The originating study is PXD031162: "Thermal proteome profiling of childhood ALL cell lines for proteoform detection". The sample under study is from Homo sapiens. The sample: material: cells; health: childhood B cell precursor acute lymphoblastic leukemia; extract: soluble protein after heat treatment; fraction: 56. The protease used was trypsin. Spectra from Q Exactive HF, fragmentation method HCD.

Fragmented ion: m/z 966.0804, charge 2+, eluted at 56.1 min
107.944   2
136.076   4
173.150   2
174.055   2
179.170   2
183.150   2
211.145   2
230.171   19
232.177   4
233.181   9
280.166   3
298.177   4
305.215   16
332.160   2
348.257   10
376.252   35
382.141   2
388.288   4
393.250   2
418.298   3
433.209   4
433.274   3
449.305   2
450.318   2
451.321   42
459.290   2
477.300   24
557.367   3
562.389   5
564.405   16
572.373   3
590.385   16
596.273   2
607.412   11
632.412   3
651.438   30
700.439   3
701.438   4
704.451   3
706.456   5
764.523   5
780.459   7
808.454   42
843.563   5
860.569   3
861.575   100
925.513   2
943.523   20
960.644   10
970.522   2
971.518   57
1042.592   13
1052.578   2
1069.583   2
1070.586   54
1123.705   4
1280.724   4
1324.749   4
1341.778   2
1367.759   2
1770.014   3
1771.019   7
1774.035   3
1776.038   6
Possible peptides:
#1 (tmtpro)-ATLW(diox)YVPLSLK(tmtpro): 90%
Formula: C80[13C]14H149N15[15N]4O23 | Calculated mass: 1930.1425 Da | Mass error: +1.9 ppm | Share of listed intensity explained: 83% | Bonds covered: 10 of 10 | Protein match: Cytosolic acyl coenzyme A thioester hydrolase (ACOT7, O00154) | Protein's organism: Homo sapiens | Neutral mass: 1930.146 Da | Order not fixed by the main ion series: none
Peak annotations:
immonium Y: 136.076
int PL-CO: 183.150
int PL: 211.145
int PLS-H2O: 280.166
int PLS: 298.177
whole tag: 305.215
int LW(diox): 332.160
a1: 348.257
b1: 376.252
int W(diox)Y: 382.141
int TLW(diox): 433.209
a2: 449.305
y1: 451.321
b2-H2O: 459.290
b2: 477.300
a3: 562.389
y2: 564.405
b3-H2O: 572.373
b3: 590.385
int TLW(diox)Y: 596.273
y3: 651.438
y4: 764.523
a4: 780.459
b4: 808.454
y5-H2O: 843.563
y5: 861.575
a5: 943.523
y6: 960.644
b5: 971.518
a6: 1042.592
b6-H2O: 1052.578
b6: 1070.586
y7: 1123.705
b8: 1280.724
y8-NH3: 1324.749
y8: 1341.778
b9: 1367.759